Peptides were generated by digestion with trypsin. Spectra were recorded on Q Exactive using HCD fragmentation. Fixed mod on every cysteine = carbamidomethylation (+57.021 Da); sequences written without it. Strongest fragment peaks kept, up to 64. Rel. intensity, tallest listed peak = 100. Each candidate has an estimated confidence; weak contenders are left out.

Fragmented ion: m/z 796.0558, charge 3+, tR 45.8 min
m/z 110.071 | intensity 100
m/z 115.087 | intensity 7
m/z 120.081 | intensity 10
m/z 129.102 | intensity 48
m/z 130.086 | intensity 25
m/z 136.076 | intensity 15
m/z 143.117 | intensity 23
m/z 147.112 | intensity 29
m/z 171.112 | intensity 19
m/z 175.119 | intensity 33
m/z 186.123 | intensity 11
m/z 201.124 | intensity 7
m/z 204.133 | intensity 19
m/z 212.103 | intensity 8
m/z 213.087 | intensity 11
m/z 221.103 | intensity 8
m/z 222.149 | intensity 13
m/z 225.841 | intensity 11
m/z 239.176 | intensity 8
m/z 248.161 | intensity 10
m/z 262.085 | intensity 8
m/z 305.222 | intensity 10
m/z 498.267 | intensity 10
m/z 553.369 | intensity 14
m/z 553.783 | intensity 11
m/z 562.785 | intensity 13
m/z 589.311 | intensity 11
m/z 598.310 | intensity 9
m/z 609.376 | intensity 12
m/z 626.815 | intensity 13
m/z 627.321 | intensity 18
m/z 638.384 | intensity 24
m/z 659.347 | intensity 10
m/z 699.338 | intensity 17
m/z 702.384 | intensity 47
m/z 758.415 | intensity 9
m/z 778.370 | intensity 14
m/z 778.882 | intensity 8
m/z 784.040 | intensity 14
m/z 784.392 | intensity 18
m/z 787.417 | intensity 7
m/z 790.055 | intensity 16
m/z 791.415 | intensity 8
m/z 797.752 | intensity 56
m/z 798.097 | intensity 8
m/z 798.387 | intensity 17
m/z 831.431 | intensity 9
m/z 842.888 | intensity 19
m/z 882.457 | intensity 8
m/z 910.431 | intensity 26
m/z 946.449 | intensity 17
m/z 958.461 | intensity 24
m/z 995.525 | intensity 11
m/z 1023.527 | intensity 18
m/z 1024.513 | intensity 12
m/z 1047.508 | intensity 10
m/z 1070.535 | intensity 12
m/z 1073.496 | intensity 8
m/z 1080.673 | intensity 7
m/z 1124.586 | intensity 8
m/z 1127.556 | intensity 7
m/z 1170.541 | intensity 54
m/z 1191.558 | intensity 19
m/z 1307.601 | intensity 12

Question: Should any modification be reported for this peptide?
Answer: Yes, it bears oxidation on M20.

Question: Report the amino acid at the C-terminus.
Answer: That is lysine (K).

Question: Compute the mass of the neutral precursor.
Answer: Using (m/z − 1.00728) × 3, the mass is 2385.146 Da.

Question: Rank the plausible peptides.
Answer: LGQERDPGGITAGSTDEPPM(ox)LTK
How sure: almost certain

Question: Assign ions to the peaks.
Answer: {"y1-H2O": 129.102, "y1-NH3": 130.086, "a2": 143.117, "y1": 147.112, "b2": 171.112, "internal PGG": 212.103, "y2": 248.161, "b11-H2O²⁺": 553.783, "b11²⁺": 562.785, "b12-H2O²⁺": 589.311, "b12²⁺": 598.310, "b13²⁺": 626.815, "b13²⁺ M+1": 627.321, "y6-CH4SO": 638.384, "b6": 699.338, "y6": 702.384, "b16²⁺": 778.370, "prec-H2O³⁺": 790.055, "y7": 831.431, "b17²⁺": 842.888, "y8-CH4SO": 882.457, "b9": 910.431, "y8": 946.449, "a10": 995.525, "b10": 1023.527, "y9": 1047.508, "y10-CH4SO": 1070.535, "b11": 1124.586, "y11-CH4SO": 1127.556, "y11": 1191.558}

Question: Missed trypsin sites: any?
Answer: n = 1; after R5.